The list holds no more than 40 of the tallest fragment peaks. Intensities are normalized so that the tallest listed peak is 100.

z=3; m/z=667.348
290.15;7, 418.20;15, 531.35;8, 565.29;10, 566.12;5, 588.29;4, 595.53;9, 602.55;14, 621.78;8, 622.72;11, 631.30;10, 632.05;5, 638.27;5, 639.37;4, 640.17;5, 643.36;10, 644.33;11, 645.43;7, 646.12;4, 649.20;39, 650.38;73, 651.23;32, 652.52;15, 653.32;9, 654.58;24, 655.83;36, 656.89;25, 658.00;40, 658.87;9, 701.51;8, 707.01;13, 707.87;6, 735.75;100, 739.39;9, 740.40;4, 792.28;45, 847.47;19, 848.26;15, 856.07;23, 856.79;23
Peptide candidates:
  C[+57.0215]EQLGIGLYNLHPGSTLK: 0.99
Intensity explained: 48%; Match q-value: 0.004; Measured neutral mass: 1999.022 Da; Order taken from the database: C1-E2, L8-L11, P13-K18
Peak identities: b2 = 290.15, b3 = 418.20, b4 = 531.35, y10(2+) or y16-18(3+) = 565.29, b5 = 588.29, y6 = 602.55, y11(2+) = 621.78, b11(2+) = 631.30, y12(2+) = 650.38, b6 = 701.51, y13(2+) = 707.01, y14(2+) = 735.75, y7 = 739.39, y15(2+) = 792.28, y16(2+) = 856.07

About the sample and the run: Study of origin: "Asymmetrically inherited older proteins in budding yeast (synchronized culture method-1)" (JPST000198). This sample is of Saccharomyces cerevisiae origin. Sample conditions: material: mother cells; treatment: alpha-factor synchronization; time: one cell cycle after G1 release; fraction: fraction 14. The enzyme used for digestion was trypsin. The peptides were measured on LTQ Orbitrap. Fragment m/z values are accurate only to about 0.5.